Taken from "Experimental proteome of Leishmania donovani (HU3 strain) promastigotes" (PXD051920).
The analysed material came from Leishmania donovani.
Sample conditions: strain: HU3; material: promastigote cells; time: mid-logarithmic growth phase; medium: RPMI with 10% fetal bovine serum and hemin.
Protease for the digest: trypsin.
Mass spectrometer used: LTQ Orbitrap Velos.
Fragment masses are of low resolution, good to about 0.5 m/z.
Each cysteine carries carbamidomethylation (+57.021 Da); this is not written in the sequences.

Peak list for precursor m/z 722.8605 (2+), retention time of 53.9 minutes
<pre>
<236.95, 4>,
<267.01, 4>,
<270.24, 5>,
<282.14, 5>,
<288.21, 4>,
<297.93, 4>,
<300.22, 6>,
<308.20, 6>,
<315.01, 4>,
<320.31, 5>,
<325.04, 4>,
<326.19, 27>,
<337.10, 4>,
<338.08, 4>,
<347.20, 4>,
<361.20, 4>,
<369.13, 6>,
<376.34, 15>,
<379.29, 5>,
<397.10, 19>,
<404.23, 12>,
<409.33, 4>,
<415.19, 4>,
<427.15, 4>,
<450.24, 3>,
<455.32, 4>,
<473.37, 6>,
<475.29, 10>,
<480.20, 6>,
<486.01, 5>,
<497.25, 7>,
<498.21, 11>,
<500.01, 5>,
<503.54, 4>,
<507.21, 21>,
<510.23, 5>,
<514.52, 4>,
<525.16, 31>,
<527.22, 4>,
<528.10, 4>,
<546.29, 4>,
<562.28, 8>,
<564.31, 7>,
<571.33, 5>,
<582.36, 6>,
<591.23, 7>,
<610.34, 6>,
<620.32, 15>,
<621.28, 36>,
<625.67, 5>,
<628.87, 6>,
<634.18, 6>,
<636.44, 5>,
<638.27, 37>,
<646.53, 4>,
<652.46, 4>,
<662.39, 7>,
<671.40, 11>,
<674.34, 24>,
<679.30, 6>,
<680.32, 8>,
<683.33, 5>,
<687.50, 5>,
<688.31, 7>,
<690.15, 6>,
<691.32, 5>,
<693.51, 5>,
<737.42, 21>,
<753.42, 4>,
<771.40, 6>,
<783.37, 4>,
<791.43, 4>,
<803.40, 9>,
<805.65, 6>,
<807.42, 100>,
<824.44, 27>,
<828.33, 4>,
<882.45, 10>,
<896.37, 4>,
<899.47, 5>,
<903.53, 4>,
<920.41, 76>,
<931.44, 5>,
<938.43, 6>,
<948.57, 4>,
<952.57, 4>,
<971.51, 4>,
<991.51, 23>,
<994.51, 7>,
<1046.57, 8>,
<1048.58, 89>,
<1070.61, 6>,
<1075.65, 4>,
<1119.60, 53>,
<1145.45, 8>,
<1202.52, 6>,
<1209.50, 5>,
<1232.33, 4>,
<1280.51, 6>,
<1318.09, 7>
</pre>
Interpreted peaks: 308.20: b3-H2O+, 326.19: b3+, 369.13: a4+, 376.34: y4+, 397.10: b4+, 404.23: y9++, 497.25: a6+, 507.21: b6-H2O+ or y5+, 525.16: b6+, 546.29: y6-H2O+, 564.31: y6+, 610.34: a7+, 620.32: b7-H2O+, 621.28: y7+, 638.27: b7+, 737.42: b8+, 807.42: y9+, 824.44: b9+, 920.41: y10+, 938.43: b11+, 991.51: y11+, 1048.58: y12+, 1119.60: y13+, 1209.50: b14-H2O+, 1280.51: b15-H2O+
First choice: MGHAGAIVSGGMGTAK (confidence 0.99)
Modified residues: none
Chemical formula: C59H101N19O19S2
Precursor mass error: +7.1 ppm
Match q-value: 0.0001
Observed mass: 1443.706 Da